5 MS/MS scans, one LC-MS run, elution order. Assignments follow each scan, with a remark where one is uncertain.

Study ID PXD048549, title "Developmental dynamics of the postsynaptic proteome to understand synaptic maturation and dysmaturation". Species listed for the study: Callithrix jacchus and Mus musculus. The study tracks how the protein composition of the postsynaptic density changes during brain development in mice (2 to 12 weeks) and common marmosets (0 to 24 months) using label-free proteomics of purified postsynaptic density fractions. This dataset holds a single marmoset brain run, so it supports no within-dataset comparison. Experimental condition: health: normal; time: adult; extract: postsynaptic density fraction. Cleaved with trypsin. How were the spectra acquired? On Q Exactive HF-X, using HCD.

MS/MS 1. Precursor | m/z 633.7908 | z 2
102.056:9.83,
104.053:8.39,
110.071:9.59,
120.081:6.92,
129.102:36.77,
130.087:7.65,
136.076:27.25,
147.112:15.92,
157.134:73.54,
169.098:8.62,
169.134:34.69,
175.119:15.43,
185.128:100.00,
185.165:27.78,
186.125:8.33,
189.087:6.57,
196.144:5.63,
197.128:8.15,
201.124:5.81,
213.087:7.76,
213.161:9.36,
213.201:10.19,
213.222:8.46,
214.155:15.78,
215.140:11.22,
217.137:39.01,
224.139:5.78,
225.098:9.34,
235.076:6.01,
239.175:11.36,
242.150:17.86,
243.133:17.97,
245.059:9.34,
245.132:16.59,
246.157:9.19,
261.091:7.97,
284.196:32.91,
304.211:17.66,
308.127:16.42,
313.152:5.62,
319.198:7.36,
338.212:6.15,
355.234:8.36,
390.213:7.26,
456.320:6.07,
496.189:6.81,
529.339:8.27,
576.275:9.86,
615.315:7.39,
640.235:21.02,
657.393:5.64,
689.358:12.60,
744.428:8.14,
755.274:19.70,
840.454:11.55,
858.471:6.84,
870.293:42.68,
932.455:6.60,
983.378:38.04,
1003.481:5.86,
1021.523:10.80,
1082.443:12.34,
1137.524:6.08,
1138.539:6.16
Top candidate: C[Carboxymethyl]TAGWLADGSAR as its M+1 isotope, 0.85; something unlisted, 0.15
PTMs: carboxymethylation on C1; Cleavages seen: 6 of 11; Observed mass: 1265.567 Da (M+1 peak)
Peak assignments: 175.12 (y_1), 246.16 (y_2), 390.21 (y_4), 576.28 (y_6), 689.36 (y_7), 932.46 (y_9), 245.06 (b_2-H2O), 235.08 (a_2)

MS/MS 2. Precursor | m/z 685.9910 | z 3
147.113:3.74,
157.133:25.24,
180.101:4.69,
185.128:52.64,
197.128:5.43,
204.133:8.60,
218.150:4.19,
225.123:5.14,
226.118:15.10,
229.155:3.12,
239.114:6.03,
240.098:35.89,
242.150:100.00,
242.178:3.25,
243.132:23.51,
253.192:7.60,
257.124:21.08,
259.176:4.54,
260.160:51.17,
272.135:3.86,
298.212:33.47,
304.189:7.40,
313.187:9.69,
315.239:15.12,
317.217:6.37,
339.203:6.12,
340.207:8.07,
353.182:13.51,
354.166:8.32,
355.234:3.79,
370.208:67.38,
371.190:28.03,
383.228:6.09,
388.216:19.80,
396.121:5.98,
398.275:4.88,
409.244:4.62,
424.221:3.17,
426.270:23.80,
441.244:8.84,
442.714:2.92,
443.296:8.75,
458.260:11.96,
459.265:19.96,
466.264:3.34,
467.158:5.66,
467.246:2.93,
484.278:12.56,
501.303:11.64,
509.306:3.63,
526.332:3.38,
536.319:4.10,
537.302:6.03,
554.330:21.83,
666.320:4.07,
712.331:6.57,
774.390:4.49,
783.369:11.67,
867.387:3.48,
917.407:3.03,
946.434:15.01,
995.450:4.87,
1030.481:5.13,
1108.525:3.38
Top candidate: KDHADVSNQLYAC[Carboxymethyl]YAIGK as its M+2 isotope, 0.85; something unlisted, 0.15
PTMs: carboxymethylation on C13; Cleavages seen: 9 of 17; Observed mass: 2054.951 Da (M+2 peak)
Peak assignments: 147.11 (y_1), 204.13 (y_2), 317.22 (y_3), 712.33 (y_6), 783.37 (y_7), 946.43 (y_8), 666.32 (b_6), 867.39 (b_8), 995.45 (b_9), 1108.53 (b_10), 226.12 (b_2-H2O), 917.41 (b_16-NH3^2+)

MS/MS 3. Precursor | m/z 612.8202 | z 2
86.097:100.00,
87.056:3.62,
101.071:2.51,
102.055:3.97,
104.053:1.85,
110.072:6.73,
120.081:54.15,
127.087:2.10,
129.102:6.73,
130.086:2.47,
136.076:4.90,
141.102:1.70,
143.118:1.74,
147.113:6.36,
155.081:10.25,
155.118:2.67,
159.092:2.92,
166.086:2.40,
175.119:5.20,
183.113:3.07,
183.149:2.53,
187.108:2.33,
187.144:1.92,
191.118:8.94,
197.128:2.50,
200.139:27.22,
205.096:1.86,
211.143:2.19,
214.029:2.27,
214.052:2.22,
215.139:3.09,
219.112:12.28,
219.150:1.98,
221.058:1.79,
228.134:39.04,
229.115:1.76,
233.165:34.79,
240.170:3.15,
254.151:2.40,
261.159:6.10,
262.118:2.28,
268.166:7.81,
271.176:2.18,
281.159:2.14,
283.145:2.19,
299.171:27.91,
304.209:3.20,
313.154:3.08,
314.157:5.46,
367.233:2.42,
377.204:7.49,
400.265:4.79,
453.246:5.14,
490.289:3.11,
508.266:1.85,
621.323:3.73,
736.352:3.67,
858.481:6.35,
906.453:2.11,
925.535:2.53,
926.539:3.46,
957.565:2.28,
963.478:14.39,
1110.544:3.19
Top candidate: IFGGLDMLTEK as its M+1 isotope, 0.95
PTMs: none; Cleavages seen: 8 of 10; Source protein: Acidic leucine-rich nuclear phosphoprotein 32 family member (ANP32B, F7ETK3); Observed mass: 1223.626 Da (M+1 peak)
Peak assignments: 147.11 (y_1), 377.20 (y_3), 490.29 (y_4), 621.32 (y_5), 736.35 (y_6), 906.45 (y_8), 963.48 (y_9), 1110.54 (y_10), 261.16 (b_2), 129.10 (y_1-H2O), 130.09 (y_1-NH3), 233.17 (a_2), 187.14 (internal LT-CO), 197.13 (internal LT-H2O), 205.10 (internal FG), 215.14 (internal LT), 228.13 (internal GGL), 262.12 (internal FGG), 86.10 (imm(L/I)), 102.06 (imm(E)), 104.05 (imm(M)), 120.08 (imm(F))

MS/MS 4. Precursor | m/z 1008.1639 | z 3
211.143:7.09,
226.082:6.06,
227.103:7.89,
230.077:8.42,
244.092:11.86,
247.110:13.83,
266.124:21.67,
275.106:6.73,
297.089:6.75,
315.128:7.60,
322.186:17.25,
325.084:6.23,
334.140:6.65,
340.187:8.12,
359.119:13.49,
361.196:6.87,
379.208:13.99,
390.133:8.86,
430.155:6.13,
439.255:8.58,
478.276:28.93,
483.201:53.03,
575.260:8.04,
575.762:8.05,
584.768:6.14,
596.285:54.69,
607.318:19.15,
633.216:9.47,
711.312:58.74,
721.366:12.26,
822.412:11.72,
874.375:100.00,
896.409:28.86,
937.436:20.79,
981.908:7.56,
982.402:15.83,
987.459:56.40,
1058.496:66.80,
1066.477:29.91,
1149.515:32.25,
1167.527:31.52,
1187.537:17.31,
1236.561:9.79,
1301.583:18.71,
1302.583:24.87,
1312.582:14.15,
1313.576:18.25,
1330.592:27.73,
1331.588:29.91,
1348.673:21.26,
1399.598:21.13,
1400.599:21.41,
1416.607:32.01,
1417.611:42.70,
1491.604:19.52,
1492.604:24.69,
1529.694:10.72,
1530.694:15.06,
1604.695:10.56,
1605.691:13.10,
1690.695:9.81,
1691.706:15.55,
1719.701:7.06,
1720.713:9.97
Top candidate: YASIC[Carboxymethyl]QQN[Deamidated]GIVPIVEPEILPDGDHDLK, 0.45; something unlisted, 0.55
Observed mass: 3021.470 Da
Peak assignments: 896.41 (y_8), 1348.67 (y_12), 1236.56 (b_11)

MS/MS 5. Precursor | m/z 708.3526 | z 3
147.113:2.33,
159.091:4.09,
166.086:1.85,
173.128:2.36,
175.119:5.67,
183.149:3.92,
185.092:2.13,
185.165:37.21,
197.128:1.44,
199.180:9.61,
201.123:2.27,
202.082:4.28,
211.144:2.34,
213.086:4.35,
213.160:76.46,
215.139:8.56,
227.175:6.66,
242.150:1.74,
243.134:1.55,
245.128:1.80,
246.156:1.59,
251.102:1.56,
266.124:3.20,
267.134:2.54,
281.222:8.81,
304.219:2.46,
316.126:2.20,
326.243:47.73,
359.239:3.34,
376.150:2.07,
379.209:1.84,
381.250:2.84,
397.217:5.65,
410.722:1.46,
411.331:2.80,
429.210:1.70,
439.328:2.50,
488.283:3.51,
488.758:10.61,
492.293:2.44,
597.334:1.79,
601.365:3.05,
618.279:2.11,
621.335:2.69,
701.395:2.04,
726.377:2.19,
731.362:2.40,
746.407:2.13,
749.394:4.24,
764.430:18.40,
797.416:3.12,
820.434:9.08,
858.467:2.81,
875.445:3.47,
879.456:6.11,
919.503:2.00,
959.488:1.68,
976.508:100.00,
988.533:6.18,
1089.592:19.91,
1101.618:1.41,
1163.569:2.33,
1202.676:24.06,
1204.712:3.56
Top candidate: HQILEQAVEDYAETVHQL, 0.90
PTMs: none; Precursor mass error: +1.4 ppm; Cleavages seen: 12 of 17; Observed mass: 2122.036 Da
Peak assignments: 397.22 (y_3), 597.33 (y_5), 726.38 (y_6), 797.42 (y_7), 266.12 (b_2), 379.21 (b_3), 492.29 (b_4), 621.34 (b_5), 749.39 (b_6), 820.43 (b_7), 410.72 (b_7^2+), 919.50 (b_8), 1163.57 (b_10), 242.15 (y_2-H2O), 243.13 (y_2-NH3)